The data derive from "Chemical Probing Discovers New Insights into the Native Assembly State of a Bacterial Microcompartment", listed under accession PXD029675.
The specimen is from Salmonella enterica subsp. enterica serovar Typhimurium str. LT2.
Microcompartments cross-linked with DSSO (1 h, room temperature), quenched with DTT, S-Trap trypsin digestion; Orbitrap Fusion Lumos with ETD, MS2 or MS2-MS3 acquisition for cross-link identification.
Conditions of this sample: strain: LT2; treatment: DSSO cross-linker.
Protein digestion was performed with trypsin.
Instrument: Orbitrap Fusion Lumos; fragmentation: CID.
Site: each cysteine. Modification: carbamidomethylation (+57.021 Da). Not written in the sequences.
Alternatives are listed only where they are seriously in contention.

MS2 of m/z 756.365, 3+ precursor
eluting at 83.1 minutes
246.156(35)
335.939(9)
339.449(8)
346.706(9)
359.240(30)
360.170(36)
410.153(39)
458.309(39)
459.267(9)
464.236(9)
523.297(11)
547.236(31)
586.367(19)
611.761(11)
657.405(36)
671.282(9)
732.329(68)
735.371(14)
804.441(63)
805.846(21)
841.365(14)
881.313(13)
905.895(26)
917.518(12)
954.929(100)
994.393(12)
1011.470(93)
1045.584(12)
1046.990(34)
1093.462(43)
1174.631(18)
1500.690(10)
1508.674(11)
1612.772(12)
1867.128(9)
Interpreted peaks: no assignments
Shortlist: unknown
Neutral mass: 2266.073 Da